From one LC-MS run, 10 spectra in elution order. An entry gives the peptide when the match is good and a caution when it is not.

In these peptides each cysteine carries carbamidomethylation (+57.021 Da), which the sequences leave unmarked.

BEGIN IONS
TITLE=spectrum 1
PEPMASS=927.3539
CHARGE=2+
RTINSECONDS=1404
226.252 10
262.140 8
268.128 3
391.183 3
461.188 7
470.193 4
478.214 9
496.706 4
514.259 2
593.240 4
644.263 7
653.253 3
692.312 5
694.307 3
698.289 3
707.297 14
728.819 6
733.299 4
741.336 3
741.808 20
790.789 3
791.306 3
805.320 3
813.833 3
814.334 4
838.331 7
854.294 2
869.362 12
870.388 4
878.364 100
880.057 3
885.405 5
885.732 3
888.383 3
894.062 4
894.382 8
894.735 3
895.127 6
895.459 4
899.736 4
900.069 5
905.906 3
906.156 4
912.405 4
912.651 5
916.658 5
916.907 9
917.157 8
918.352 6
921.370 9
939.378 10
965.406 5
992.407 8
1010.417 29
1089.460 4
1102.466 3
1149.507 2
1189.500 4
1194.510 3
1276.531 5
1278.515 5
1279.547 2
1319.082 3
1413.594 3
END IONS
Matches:
- SWS[Phospho]HSSHASDVDSEDK - fairly high
- S[Phospho]WSHSSHASDVDSEDK - very low
The peaks do not settle the modification site.
Precursor mass error: +1.7 ppm
Bonds covered: 12 of 15
Peaks accounted for for the leading candidate: 262.140 (y2), 391.183 (y3), 461.188 (y4-NH3), 478.214 (y4), 593.240 (y5), 692.312 (y6), 698.289 (y13-H2O 2+), 707.297 (y13 2+), 741.808 (y14-H3PO4 2+), 790.789 (y14 2+), 805.320 (b15-H3PO4 2+), 854.294 (b15 2+), 878.364 (precursor-H3PO4 2+), 918.352 (precursor-H2O 2+), 965.406 (y9), 1102.466 (y10), 1189.500 (y11), 1276.531 (y12), 1278.515 (b12-H3PO4), 1413.594 (y13)

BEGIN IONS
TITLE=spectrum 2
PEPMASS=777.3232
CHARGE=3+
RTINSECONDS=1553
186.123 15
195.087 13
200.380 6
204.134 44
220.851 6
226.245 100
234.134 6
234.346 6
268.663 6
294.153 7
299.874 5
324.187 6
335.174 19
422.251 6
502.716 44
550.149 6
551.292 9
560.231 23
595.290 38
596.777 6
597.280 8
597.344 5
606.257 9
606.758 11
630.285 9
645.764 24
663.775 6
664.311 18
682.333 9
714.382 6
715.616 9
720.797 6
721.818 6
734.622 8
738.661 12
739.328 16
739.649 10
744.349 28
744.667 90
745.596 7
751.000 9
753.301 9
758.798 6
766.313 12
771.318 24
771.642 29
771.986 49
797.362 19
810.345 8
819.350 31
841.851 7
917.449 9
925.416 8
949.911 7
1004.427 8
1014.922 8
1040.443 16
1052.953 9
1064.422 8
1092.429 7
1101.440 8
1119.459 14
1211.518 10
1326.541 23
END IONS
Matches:
- RMMNEQDVDGNT[Phospho]PLHLAT[Phospho]K - low
Peaks accounted for: 502.716 (b8 2+), 560.231 (b9 2+), 606.257 (y10 2+), 606.758 (y10 2+ 13C), 645.764 (b11 2+), 663.775 (y11 2+), 664.311 (y12-H3PO4 2+), 744.667 (precursor-H3PO4 3+), 771.318 (precursor-H2O 3+), 771.642 (precursor-NH3 3+), 1004.427 (b8), 1040.443 (y8), 1092.429 (b18 2+), 1101.440 (b9-H2O), 1119.459 (b9), 1211.518 (y10), 1326.541 (y11)

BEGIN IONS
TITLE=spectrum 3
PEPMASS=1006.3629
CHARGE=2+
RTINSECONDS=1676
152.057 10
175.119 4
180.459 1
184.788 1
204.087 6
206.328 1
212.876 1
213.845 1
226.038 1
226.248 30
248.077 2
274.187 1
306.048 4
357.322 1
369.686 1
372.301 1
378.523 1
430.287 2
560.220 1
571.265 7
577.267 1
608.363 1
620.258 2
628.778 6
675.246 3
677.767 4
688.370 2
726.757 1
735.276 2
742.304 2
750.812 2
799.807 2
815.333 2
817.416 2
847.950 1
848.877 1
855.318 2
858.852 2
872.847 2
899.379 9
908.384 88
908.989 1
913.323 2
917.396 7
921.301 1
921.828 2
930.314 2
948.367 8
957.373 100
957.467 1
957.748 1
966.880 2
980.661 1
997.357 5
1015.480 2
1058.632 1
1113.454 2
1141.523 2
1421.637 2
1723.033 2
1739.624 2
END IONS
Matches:
- VSEEDDGS[Phospho]ES[Phospho]EEERVR - high
Precursor mass error: +1.0 ppm
Bonds covered: 8 of 15
Peaks accounted for: 175.119 (y1), 274.187 (y2), 430.287 (y3), 560.220 (b5), 620.258 (y10-H3PO4 2+), 675.246 (b6), 677.767 (y11-H3PO4 2+), 688.370 (y5), 726.757 (y11 2+), 735.276 (y12-H3PO4 2+), 799.807 (y13-H3PO4 2+), 817.416 (y6), 957.373 (precursor-H3PO4 2+), 997.357 (precursor-H2O 2+), 1015.480 (y8-H3PO4), 1113.454 (y8), 1739.624 (b15-H3PO4)

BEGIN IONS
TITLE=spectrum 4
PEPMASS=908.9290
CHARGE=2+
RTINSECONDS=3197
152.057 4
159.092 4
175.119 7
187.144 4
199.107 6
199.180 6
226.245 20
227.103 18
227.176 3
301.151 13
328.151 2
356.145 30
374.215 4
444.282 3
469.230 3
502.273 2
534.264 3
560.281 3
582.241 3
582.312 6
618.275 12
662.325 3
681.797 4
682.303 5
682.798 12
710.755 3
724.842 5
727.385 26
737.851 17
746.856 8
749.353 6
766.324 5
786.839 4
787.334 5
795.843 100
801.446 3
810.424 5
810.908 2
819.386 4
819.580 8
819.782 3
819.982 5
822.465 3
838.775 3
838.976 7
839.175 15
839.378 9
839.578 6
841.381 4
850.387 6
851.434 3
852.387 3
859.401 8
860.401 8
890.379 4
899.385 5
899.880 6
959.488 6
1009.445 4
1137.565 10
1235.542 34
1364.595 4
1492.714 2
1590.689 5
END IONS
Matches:
- LLPEEPETT[Phospho]PQQQAR - fairly high
Precursor mass error: +1.7 ppm
Bonds covered: 9 of 14
Peaks accounted for: 175.119 (y1), 199.107 (internal-PE-CO), 199.180 (a2), 227.103 (internal-PE), 227.176 (b2), 328.151 (internal-PET), 356.145 (internal-PEE), 374.215 (y3), 469.230 (internal-LPEE), 502.273 (y4), 582.241 (internal-PEEPE), 582.312 (b5), 618.275 (y10 2+), 682.798 (y11 2+), 727.385 (y6), 746.856 (y13-H3PO4 2+), 786.839 (y13-H2O 2+), 787.334 (y13-NH3 2+), 795.843 (y13 2+), 810.424 (y7-H3PO4), 852.387 (y14 2+), 1009.445 (y8), 1137.565 (y10-H3PO4), 1235.542 (y10), 1364.595 (y11), 1492.714 (y13-H3PO4), 1590.689 (y13)

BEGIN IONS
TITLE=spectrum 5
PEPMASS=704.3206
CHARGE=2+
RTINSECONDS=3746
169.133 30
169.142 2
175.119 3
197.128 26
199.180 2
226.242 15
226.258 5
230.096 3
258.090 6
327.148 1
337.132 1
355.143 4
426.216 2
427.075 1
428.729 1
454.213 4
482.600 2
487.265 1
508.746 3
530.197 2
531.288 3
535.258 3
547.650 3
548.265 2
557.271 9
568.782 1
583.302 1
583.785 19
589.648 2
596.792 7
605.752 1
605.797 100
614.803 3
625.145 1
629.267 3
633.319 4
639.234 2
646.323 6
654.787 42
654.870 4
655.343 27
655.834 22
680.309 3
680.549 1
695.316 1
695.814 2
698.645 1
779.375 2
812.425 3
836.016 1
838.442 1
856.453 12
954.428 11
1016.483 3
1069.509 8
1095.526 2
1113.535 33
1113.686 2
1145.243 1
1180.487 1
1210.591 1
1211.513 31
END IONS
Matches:
- VPPCPLDVSTS[Phospho]R - low
- VPPCPLDVS[Phospho]TSR - low
- VPPCPLDVST[Phospho]SR - very low
The peaks do not settle the modification site.
Peaks accounted for for the leading candidate: 169.133 (a2), 175.119 (y1), 197.128 (b2), 230.096 (internal-PC-CO), 258.090 (internal-PC), 355.143 (internal-PPC), 426.216 (a4), 428.729 (y8-H3PO4 2+), 454.213 (b4), 508.746 (y9-H3PO4 2+), 530.197 (y4), 531.288 (y5-H3PO4), 557.271 (y10-H3PO4 2+), 605.797 (y11-H3PO4 2+), 629.267 (y5), 654.787 (y11 2+), 680.309 (internal-PPCPLD), 695.316 (precursor-H2O 2+), 695.814 (precursor-NH3 2+), 779.375 (b7), 856.453 (y8-H3PO4), 954.428 (y8), 1016.483 (y9-H3PO4), 1113.535 (y10-H3PO4), 1210.591 (y11-H3PO4), 1211.513 (y10)

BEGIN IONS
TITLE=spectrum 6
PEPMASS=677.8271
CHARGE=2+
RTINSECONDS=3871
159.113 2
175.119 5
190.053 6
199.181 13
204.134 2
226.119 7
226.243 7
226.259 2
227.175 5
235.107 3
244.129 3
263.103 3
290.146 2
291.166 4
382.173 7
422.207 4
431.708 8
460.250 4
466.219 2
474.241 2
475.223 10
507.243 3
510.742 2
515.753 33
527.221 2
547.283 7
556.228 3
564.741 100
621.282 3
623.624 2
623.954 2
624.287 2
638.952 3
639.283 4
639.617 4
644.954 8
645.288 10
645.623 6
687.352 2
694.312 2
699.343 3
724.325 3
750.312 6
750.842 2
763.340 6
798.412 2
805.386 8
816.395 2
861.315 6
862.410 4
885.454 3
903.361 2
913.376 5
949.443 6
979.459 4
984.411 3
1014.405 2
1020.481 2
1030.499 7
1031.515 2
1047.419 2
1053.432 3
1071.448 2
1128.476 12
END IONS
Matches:
- LLPQGS[Phospho]SGIMSGK - low
- LLPQGSS[Phospho]GIMSGK - low
The peaks do not settle the modification site.
Peaks accounted for for the leading candidate: 199.181 (a2), 204.134 (y2), 226.119 (internal-PQ), 227.175 (b2), 291.166 (y3), 422.207 (y4), 515.753 (y11-H3PO4 2+), 556.228 (y11-NH3 2+), 564.741 (y11 2+), 621.282 (y12 2+), 763.340 (b7), 805.386 (y9-H3PO4), 903.361 (y9), 1014.405 (y10-NH3), 1030.499 (y11-H3PO4), 1128.476 (y11)

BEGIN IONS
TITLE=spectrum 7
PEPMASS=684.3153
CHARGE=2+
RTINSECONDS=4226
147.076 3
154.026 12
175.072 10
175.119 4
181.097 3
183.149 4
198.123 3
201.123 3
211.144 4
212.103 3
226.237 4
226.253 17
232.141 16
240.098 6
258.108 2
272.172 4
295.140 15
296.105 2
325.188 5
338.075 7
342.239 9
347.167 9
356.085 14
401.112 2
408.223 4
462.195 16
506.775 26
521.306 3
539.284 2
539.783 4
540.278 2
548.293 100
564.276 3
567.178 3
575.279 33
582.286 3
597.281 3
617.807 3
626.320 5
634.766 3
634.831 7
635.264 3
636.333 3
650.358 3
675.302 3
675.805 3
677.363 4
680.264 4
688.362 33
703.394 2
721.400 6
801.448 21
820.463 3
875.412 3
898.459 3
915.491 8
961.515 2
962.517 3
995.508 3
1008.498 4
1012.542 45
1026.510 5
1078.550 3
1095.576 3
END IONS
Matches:
- SST[Phospho]PNLLLDDGR - high
Precursor mass error: +2.2 ppm
Bonds covered: 10 of 11
Peaks accounted for: 147.076 (a2), 175.072 (b2), 175.119 (y1), 212.103 (internal-PN), 232.141 (y2), 258.108 (b3-H3PO4), 325.188 (internal-PNL), 338.075 (b3-H2O), 347.167 (y3), 356.085 (b3), 462.195 (y4), 506.775 (y9 2+), 548.293 (y10-H3PO4 2+), 567.178 (b5), 575.279 (y5), 582.286 (b6-H3PO4), 597.281 (y10 2+), 675.302 (precursor-H2O 2+), 675.805 (precursor-NH3 2+), 680.264 (b6), 688.362 (y6), 801.448 (y7), 898.459 (y8-NH3), 915.491 (y8), 995.508 (y9-NH3), 1012.542 (y9), 1095.576 (y10-H3PO4)

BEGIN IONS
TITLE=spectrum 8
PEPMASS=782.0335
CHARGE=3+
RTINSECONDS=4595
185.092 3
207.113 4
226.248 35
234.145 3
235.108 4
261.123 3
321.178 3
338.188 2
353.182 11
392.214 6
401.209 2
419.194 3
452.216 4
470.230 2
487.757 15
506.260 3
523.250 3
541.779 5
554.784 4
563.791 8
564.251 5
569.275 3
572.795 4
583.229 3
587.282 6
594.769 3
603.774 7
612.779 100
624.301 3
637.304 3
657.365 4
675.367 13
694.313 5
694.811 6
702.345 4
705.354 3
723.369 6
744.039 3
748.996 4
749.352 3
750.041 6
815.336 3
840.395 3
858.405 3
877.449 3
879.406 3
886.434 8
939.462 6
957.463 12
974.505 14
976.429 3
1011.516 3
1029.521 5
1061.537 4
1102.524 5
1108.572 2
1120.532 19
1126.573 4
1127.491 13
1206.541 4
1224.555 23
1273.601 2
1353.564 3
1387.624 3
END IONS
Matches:
- FSPSPAPSSVYPPSTS[Phospho]PSVASSK - medium
- FSPSPAPSSVYPPS[Phospho]TSPSVASSK - very low
- FSPSPAPSSVYPPST[Phospho]SPSVASSK - very low
The peaks do not settle the modification site.
Peaks accounted for for the leading candidate: 185.092 (internal-SP), 207.113 (a2), 234.145 (y2), 235.108 (b2), 261.123 (internal-YP), 321.178 (y3), 338.188 (y7 2+), 353.182 (internal-PSPA), 392.214 (y4), 419.194 (b4), 563.791 (y12-H3PO4 2+), 564.251 (y11 2+), 569.275 (b6-H2O), 587.282 (b6), 603.774 (y12-H2O 2+), 612.779 (y12 2+), 657.365 (y7-H2O), 675.367 (y7), 694.313 (y13 2+), 694.811 (y13 2+ 13C), 840.395 (b9-H2O), 858.405 (b9), 879.406 (y17 2+), 939.462 (b10-H2O), 957.463 (b10), 1029.521 (y11-H3PO4), 1102.524 (b11-H2O), 1120.532 (b11), 1126.573 (y12-H3PO4), 1127.491 (y11), 1206.541 (y12-H2O), 1224.555 (y12), 1387.624 (y13)

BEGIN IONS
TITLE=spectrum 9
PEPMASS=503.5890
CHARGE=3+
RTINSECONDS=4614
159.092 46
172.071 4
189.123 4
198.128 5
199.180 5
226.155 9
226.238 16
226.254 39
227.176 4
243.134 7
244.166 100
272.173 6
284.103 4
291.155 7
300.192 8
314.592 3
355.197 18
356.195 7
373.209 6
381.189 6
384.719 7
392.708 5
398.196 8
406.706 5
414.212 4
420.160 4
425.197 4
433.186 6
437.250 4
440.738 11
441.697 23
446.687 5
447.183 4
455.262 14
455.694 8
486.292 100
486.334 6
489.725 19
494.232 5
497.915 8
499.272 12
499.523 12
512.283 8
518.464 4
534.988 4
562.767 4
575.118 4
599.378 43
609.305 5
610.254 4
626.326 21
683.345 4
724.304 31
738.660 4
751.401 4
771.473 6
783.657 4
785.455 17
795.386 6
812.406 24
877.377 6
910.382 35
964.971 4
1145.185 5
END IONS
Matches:
- KSAS[Phospho]VGNWILEPK - medium
- KS[Phospho]ASVGNWILEPK - very low
The peaks do not settle the modification site.
Peaks accounted for for the leading candidate: 159.092 (imm. W), 172.071 (internal-GN), 199.180 (internal-IL-CO), 226.155 (y2-H2O), 227.176 (internal-IL), 243.134 (internal-LE), 244.166 (y2), 300.192 (y5 2+), 355.197 (y3-H2O), 356.195 (b4-H3PO4), 373.209 (y3), 384.719 (y6-NH3 2+), 406.706 (b8-H3PO4 2+), 414.212 (internal-NWI), 446.687 (b8-H2O 2+), 447.183 (b8-NH3 2+), 455.262 (b5-H3PO4), 455.694 (b8 2+), 486.292 (y4), 497.915 (precursor-NH3 3+), 512.283 (b6-H3PO4), 599.378 (y5), 610.254 (b6), 626.326 (b7-H3PO4), 724.304 (b7), 785.455 (y6), 812.406 (b8-H3PO4), 910.382 (b8)

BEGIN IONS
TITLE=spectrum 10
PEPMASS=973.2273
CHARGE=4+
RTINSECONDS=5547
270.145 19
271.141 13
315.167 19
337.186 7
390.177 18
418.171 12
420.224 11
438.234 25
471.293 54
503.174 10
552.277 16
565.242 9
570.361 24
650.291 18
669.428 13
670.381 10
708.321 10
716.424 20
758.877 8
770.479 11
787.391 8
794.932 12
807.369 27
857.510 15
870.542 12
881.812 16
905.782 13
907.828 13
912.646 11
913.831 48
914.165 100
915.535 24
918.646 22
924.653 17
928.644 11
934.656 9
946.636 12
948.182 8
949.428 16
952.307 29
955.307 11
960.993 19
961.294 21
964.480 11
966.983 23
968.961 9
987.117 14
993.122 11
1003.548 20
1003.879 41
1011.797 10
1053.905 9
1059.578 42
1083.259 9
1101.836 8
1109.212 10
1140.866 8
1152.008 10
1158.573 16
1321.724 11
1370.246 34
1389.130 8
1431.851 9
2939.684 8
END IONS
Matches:
- SSGWFGGGATEEVKPKS[Phospho]PHSVEESPQSLGSTVVPVQK - very low
- SSGWFGGGATEEVKPKSPHSVEES[Phospho]PQSLGSTVVPVQK - very low
- SSGWFGGGATEEVKPKSPHS[Phospho]VEESPQSLGSTVVPVQK - very low
The peaks do not settle the modification site.
Peaks accounted for for the leading candidate: 390.177 (a4), 418.171 (b4), 471.293 (y4), 565.242 (b5), 570.361 (y5), 669.428 (y6), 670.381 (y13 2+), 770.479 (y7), 857.510 (y8), 968.961 (precursor-NH3 4+), 1011.797 (b29 3+), 1109.212 (y32 3+)

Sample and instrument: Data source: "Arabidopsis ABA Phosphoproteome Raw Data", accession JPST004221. The analysed material came from Arabidopsis thaliana. Phosphopeptides enriched by HAMMOC (hydroxy acid-modified metal oxide chromatography); label-free quantification by data-dependent acquisition on a Q Exactive. Conditions of this sample: strain: Col-0; genotype: wild type; material: root; treatment: abscisic acid (ABA); dose: 50 µM; time: 0 min; extract: phosphopeptide enrichment (HAMMOC). The protein sample was treated with trypsin for digestion. The measurements used Q Exactive as the mass spectrometer and HCD for fragmentation.